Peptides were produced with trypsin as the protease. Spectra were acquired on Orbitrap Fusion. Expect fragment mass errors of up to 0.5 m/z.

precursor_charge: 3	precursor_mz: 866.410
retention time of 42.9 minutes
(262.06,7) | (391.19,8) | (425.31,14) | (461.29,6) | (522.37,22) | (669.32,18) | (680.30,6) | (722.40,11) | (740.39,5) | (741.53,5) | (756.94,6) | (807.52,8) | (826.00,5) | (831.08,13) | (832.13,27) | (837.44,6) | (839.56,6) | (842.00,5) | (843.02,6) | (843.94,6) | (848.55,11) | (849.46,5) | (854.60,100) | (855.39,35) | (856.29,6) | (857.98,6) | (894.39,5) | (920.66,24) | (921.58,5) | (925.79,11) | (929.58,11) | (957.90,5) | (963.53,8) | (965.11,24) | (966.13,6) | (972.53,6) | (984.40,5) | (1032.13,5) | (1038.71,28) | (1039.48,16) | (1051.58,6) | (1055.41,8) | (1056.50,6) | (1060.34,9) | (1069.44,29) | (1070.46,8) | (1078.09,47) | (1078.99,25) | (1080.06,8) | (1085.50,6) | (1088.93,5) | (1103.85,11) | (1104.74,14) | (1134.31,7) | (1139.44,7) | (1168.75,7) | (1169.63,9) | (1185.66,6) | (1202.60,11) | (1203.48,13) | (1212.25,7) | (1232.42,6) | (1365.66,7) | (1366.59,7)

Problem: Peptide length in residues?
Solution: Residues: 22.

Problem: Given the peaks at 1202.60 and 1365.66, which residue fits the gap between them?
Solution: Spacing 163.06 -> tyrosine (Y), residue mass 163.06.

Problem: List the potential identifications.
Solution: EVLTPVSESLFYFTEDAFMESR
Chance of being right: 99%

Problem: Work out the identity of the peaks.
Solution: y3 (391.19), b4-H2O (425.31), y4 or b5-H2O (522.37), y5 (669.32), y6-H2O (722.40), y6 (740.39), b13++ (756.94), b14++ (807.52), b16-H2O++ (920.66), b16++ (929.58), b17++ (965.11), y8 (984.40), b18++ (1038.71), y18-NH3++ or y18-H2O++ (1069.44), y18++ (1078.09), y9 (1085.50), b19++ (1103.85), b20++ (1168.75), b11 (1202.60), b21++ (1212.25), y10 (1232.42), b12 (1365.66), b12 M+1 (1366.59)

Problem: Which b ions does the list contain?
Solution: b11, b12, b13, b14, b16, b17, b18, b19, b20 and b21.

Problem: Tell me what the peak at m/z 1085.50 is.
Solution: The ion y9 gives the peak at m/z 1085.50; it corresponds to the last 9 residues (TEDAFMESR), charge 1+.

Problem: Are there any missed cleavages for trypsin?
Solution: Zero.